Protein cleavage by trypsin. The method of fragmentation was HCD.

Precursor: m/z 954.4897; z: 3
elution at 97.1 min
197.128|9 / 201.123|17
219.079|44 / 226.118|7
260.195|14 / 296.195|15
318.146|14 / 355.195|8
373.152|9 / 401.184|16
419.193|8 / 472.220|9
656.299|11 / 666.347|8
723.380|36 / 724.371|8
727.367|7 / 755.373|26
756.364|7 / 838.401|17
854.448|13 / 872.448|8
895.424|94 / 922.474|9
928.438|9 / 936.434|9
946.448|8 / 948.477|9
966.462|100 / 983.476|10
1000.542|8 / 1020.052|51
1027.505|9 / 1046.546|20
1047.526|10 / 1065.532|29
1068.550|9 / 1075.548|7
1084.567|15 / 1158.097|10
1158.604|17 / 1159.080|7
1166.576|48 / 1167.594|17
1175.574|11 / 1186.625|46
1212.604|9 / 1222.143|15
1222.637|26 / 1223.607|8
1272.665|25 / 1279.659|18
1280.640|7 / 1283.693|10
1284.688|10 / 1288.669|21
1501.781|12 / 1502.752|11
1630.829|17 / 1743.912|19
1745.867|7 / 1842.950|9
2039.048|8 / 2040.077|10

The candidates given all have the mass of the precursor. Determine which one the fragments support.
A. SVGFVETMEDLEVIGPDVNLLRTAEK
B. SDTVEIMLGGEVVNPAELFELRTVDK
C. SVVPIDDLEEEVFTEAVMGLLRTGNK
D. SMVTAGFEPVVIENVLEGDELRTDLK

D, peptide SMVTAGFEPVVIENVLEGDELRTDLK.

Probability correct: 99%
Fragment annotation: 1020.052 is y18++; 1186.625 is y21++; 219.079 is b2; 1222.637 is y22++ iso1; 1272.665 is y23++; 1288.669 is y11; 1046.546 is y9; 1743.912 is y15; 1158.604 is y20++ iso1; 1630.829 is y14; 401.184 is b4-H2O; 1222.143 is y22++; 1084.567 is y19++; 296.195 is int(PVV); 260.195 is y2; 318.146 is b3; 1501.781 is y13; 1175.574 is y10; 1158.097 is y20++; 948.477 is precursor-H2O+++; 1842.950 is y16; 472.220 is b5-H2O; 419.193 is b4; 872.448 is y15++